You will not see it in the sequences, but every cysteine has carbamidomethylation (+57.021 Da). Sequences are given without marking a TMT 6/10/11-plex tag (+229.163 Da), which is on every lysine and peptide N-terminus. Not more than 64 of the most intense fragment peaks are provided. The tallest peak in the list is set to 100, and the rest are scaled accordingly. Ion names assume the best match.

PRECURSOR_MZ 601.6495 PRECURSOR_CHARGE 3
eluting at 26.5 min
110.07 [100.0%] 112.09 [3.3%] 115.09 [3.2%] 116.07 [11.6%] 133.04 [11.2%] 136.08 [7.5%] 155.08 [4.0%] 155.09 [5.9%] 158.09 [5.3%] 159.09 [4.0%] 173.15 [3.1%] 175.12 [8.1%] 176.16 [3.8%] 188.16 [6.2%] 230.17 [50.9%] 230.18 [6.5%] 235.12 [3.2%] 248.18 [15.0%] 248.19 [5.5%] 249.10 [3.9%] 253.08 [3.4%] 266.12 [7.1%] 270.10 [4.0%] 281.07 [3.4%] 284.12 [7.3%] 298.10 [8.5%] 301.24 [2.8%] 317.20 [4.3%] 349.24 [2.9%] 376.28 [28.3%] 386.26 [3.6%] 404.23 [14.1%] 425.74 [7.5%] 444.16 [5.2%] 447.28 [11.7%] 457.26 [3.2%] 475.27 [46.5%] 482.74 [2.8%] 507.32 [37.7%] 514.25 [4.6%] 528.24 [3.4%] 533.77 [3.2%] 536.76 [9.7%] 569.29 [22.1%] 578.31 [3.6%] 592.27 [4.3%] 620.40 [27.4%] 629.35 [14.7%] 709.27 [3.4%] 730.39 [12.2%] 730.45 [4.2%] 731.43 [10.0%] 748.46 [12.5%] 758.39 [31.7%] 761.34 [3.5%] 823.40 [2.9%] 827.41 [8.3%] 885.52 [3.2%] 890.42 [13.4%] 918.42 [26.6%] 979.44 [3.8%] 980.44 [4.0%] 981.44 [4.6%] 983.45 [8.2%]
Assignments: y1 +K 376.28 | y2 +M 507.32 | y3 +I 620.40 | y4 +Q 748.46 | y5 +H 885.52 | b1 +S 317.20 | b2 +S 404.23 | b3 +A 475.27 | b5 +PG 629.35 | b6 +E 758.39 | b7 +C 918.42 | b8^2 +H 528.24 | b9^2 +Q 592.27 | y4-H2O 730.45 | y4-NH3 731.43 | b3-H2O 457.26 | a3 447.28 | a6 730.39 | a7 890.42 | internal PG 155.08 | internal HQ 266.12 | internal CH-CO 270.10 | internal PGE 284.12 | internal CH 298.10 | internal PGEC 444.16 | internal PGECHQ 709.27 | Imm-H 110.07 | Imm-C(cam) 133.04 | whole tag 230.17
First choice: SSAPGECHQIMK - 0.99
Mods: only the fixed ones
Elemental formula: C70[13C]8H129N19[15N]2O23S2
Calculated mass: 1801.9221 Da
Mass error: +2.5 ppm
Intensity explained: 72%
Cleavages seen: 10 of 11
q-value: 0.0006
Source protein: Microtubule-actin cross-linking factor 1, isoforms 1/2/3/4/5 (MACF1, Q9UPN3)
Residues: 980-991
Observed mass: 1801.927 Da

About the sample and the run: The sample material stems from Homo sapiens. Sample details: run type: fraction series; material: cells; fraction: 8. Protease used: trypsin. Acquired on Q Exactive HF with HCD.